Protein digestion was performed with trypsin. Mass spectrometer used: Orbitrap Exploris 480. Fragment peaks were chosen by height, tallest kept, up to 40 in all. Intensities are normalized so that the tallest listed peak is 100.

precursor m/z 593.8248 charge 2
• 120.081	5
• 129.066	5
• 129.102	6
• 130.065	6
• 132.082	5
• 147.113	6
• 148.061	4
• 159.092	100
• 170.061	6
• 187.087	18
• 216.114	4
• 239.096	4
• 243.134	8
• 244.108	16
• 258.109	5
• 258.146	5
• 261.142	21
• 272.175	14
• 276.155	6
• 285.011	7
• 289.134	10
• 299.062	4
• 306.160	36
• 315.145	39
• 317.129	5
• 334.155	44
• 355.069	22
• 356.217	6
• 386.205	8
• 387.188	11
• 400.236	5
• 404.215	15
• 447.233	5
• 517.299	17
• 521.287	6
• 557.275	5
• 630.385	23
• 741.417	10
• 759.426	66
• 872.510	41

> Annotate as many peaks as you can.
147.113 -> y(1) +K; 276.155 -> y(2) +E; 404.215 -> y(3) +Q; 517.299 -> y(4) +I; 630.385 -> y(5) +L; 759.426 -> y(6) +E; 872.510 -> y(7) +I; 129.066 -> b(2) +AG; 315.145 -> b(3) +W; 557.275 -> b(5) +IE; 129.102 -> y(1)-H2O; 258.146 -> y(2)-H2O; 386.205 -> y(3)-H2O; 387.188 -> y(3)-NH3; 741.417 -> y(6)-H2O; 521.287 -> y(8)-NH3++; 216.114 -> internal GW-CO; 243.134 -> internal IE; 244.108 -> internal GW; 258.109 -> internal QE; 356.217 -> internal IEL; 159.092 -> W immonium

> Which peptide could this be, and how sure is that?
AGWIELIQEK
Posterior probability: 99%
Other candidates: none close

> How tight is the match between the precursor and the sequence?
The mass error is -3.6 ppm, as the calculated m/z is 593.8270.